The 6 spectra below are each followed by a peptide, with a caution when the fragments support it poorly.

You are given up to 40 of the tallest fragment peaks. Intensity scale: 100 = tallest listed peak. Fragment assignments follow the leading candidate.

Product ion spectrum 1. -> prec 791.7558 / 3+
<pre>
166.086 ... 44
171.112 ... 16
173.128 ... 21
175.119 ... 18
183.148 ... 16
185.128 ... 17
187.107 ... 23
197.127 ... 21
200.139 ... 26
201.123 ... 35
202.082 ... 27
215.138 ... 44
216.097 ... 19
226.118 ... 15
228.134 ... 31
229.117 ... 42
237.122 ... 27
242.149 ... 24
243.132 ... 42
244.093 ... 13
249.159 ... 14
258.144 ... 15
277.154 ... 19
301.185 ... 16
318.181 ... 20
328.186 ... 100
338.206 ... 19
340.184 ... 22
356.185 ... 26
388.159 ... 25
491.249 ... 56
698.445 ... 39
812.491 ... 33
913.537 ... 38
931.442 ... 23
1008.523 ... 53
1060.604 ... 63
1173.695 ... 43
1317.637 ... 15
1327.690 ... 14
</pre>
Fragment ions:
* 202.082 = internal GGS
* 215.138 = a_2
* 242.149 = internal LAG
* 243.132 = b_2
* 338.206 = b_3-H2O
* 340.184 = internal PLE
* 698.445 = y_6
* 812.491 = y_7
* 913.537 = y_8
* 1060.604 = y_9
* 1173.695 = y_10
Top candidate: EILAGGC(+57.02)AGGSQVIFTNPLEIVK
ID confidence: 90%
Modifications: carbamidomethylation on C7; Formula: C105H173N27O33S

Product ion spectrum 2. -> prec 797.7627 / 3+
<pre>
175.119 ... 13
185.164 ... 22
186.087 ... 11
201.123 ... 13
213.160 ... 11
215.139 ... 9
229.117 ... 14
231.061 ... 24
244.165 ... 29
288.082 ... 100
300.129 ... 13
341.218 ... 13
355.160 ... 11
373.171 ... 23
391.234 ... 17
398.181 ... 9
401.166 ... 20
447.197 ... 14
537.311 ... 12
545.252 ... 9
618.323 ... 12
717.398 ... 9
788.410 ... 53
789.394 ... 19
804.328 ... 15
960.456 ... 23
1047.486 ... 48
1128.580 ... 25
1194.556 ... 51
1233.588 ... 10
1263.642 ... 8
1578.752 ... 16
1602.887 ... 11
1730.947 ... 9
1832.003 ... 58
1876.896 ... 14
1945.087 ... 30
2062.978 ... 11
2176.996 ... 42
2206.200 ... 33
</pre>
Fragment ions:
* 175.119 = y_1
* 186.087 = b_2
* 300.129 = b_3
* 447.197 = b_4
* 789.394 = b_7
* 1263.642 = y_12
* 1602.887 = y_15
* 1730.947 = y_16
* 1832.003 = y_17
* 1945.087 = y_18
* 2206.200 = y_20
Top candidate: (+57.02)-GANFITQILLRPGASDLTGSFR
ID confidence: 30%

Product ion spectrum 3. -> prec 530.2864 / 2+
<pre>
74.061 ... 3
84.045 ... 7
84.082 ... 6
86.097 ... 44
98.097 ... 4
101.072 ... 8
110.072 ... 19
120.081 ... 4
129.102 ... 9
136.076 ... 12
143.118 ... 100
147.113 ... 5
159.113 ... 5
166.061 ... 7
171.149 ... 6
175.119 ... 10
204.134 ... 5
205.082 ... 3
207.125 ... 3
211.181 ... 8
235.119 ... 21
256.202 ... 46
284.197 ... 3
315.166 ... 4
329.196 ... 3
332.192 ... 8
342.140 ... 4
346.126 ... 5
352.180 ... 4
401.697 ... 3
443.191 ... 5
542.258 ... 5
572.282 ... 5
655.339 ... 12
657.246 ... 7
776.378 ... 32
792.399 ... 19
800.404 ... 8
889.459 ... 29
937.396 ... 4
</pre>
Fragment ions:
* 74.061 = imm. T
* 86.097 = imm. L/I
* 110.072 = imm. H
* 143.118 = a_2
* 205.082 = y_2
* 207.125 = internal PH-CO
* 235.119 = internal PH
* 342.140 = y_3
* 443.191 = y_4
* 542.258 = y_5
* 655.339 = y_6
* 792.399 = y_7
* 889.459 = y_8
Top candidate: GIPHLVTHDA
ID confidence: 90%
Modifications: none; Formula: C47H74N14O14

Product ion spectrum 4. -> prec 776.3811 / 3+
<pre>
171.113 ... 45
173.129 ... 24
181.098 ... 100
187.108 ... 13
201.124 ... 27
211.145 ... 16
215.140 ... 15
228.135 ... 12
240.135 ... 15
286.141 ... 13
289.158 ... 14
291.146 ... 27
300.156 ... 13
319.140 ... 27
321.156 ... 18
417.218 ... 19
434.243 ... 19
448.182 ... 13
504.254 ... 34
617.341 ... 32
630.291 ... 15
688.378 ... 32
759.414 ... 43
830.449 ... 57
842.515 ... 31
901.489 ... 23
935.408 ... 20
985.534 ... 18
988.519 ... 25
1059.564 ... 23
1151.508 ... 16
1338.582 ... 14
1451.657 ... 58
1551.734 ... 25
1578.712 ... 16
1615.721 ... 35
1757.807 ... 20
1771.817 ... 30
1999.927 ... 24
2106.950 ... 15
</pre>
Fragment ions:
* 171.113 = internal VA
* 173.129 = internal SL-CO
* 187.108 = internal SV
* 201.124 = internal SL
* 289.158 = y_2
* 291.146 = a_2
* 319.140 = b_2
* 417.218 = y_3
* 448.182 = b_3
* 504.254 = y_4
* 617.341 = y_5
* 630.291 = b_5-H2O
* 688.378 = y_6
* 759.414 = y_7
* 830.449 = y_8
* 901.489 = y_9
* 935.408 = b_8
* 988.519 = y_10
* 1059.564 = y_11
* 1151.508 = b_10-H2O
Top candidate: (+57.02)-NFESLSEAFSVASAAAALSQNR
ID confidence: 70%

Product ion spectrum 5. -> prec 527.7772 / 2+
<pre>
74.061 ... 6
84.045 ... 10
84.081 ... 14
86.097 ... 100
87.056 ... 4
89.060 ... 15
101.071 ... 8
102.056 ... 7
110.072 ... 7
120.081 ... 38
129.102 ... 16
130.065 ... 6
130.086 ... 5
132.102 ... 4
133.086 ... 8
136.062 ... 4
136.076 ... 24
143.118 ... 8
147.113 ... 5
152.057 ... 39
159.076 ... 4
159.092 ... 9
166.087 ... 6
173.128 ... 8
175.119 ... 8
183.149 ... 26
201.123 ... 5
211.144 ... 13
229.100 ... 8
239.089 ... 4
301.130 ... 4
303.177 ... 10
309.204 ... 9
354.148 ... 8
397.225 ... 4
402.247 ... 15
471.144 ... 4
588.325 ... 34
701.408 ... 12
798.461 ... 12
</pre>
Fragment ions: none
Top candidate: no peptide assigned

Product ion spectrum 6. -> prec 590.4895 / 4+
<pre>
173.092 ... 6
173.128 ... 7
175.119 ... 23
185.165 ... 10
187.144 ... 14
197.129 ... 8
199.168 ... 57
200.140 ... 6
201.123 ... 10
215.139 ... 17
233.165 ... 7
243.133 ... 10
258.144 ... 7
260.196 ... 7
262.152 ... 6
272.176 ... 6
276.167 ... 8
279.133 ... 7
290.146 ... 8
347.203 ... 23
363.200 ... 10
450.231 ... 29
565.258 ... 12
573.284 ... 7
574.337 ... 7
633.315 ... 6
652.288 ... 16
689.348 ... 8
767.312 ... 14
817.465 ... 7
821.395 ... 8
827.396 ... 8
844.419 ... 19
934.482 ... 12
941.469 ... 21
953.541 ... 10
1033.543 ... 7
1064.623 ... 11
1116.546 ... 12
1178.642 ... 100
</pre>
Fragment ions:
* 175.119 = y_1
* 262.152 = y_2
* 363.200 = y_3
* 450.231 = y_4
* 565.258 = y_5
* 652.288 = y_6
* 767.312 = y_7
Top candidate: SALEAESESLDSYTADSDSTSR with a calcium ion in place of two protons (+37.947 Da) (unlocalised)
ID confidence: 40%

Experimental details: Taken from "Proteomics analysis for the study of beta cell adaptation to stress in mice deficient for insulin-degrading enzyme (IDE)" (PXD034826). The sample was prepared from Mus musculus. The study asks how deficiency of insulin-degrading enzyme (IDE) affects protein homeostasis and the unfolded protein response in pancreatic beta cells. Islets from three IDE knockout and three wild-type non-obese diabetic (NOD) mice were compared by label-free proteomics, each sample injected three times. Proteins were subjected to digestion with trypsin. The experiment used timsTOF as its mass spectrometer. Processing: isotope clusters collapsed and converted to charge 1; other peaks left as measured.